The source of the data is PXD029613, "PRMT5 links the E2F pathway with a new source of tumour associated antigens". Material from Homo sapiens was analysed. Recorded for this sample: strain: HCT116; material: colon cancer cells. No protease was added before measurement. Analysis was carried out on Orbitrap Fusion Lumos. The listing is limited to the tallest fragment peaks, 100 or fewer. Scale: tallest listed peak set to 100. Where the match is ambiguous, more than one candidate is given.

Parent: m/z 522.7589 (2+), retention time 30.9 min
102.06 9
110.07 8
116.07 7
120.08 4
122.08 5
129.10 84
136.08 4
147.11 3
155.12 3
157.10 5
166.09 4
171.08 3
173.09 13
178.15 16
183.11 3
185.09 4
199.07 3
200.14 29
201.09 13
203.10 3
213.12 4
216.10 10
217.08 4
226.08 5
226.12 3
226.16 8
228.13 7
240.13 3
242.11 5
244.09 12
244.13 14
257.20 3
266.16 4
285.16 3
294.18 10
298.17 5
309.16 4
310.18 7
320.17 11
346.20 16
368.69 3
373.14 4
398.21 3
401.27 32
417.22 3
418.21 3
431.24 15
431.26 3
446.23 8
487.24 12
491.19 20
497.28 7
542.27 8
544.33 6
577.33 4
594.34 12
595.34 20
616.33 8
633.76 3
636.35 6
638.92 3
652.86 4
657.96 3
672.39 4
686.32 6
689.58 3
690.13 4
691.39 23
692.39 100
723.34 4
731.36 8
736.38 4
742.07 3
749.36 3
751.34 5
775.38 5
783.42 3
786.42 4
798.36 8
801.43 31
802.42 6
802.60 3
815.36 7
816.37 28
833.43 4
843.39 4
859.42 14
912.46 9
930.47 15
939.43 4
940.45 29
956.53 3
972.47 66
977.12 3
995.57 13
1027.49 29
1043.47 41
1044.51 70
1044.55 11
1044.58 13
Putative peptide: NEEQIHKF (90%)
Chemical formula: C46H69N13O15
Calculated monoisotopic mass: 1043.5036 Da
Matched intensity: 20%
Bond coverage: 7 of 7
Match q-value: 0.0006
Peak identities: 1044.51 parent, 801.43 y6, 431.24 y3, 930.47 y7, 244.09 b2, 294.18 y2, 216.10 a2, 912.46 y7-H2O, 102.06 imm(E), 110.07 imm(H), 544.33 y4, 226.08 b2-H2O, 751.34 b6, 373.14 b3, 672.39 y5, 120.08 imm(F), 166.09 y1, 723.34 a6, 783.42 y6-H2O